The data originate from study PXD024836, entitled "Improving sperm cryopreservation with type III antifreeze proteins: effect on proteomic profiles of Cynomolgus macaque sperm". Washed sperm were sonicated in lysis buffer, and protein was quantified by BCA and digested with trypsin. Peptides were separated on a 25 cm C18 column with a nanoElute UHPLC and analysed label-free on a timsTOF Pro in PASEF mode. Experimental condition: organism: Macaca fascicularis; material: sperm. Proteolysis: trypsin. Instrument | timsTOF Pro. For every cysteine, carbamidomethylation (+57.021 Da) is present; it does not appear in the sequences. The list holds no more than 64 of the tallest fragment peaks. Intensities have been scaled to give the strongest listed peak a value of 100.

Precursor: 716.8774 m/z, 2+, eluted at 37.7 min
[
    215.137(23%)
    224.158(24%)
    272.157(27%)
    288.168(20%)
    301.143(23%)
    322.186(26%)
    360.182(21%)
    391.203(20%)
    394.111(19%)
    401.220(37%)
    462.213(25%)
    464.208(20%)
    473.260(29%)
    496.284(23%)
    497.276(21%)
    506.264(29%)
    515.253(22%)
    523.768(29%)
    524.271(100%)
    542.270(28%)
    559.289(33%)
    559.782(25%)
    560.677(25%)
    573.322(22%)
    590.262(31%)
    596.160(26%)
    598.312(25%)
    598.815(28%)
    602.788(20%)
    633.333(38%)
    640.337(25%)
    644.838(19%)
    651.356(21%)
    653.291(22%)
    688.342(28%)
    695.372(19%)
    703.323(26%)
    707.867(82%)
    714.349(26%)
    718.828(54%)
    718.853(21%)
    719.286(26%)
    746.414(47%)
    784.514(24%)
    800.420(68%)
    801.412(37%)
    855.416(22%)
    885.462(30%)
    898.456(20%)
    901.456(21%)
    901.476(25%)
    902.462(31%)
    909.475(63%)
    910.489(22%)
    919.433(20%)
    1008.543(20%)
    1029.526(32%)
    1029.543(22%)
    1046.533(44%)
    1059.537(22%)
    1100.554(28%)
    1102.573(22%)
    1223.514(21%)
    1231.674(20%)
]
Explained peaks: 633.333 y5 | 746.414 y6 | 909.475 y7 | 1046.533 y8 | 523.768 y8^2 | 559.289 y9^2 | 524.271 b5 | 800.420 b7 | 901.476 b8 | 1029.543 b9 | 1100.554 b10 | 515.253 y4-17 | 1029.526 y8-17 | 506.264 b5-18 | 542.270 b10-17^2 | 496.284 a5 | 707.867 precursor-18^2 | 322.186 LAH internal
Hits:
1. TTLAHYITQAWK (almost certain)
Molecular formula: C67H101N17O18
Backbone bonds with an ion: 8 of 11
Measured neutral mass: 1431.740 Da
Order taken from the database: T1-L3, W11-K12